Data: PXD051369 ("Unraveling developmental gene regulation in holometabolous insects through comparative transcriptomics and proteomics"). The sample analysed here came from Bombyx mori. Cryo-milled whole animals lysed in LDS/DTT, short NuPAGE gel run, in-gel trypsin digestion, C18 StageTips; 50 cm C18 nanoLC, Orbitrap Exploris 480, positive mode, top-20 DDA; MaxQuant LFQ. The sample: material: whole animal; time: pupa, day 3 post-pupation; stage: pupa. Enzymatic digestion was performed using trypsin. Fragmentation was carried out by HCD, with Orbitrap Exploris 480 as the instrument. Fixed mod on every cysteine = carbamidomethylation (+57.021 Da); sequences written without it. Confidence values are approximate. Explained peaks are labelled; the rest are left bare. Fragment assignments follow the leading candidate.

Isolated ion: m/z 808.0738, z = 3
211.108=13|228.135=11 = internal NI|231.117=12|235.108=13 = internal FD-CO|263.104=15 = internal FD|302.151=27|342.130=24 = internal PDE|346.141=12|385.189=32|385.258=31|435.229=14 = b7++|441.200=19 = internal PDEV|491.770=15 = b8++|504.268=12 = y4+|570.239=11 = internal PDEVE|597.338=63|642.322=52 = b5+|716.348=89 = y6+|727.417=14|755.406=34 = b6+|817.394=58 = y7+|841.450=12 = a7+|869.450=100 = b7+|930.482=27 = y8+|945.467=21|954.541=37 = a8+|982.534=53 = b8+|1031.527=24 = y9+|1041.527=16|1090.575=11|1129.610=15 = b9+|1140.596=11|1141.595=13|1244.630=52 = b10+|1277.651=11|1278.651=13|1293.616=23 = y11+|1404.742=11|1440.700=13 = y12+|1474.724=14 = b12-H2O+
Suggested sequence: RLEENINIFDFTLTPDEVEK
Assignment confidence: high
Other candidates: -
PTMs: none | Error: -2.8 ppm | Share of listed intensity explained: 70% | Bonds covered: 11 of 19 | Precursor neutral mass: 2421.200 Da | Order taken from the database: R1-N5, P15-D16, E17-K20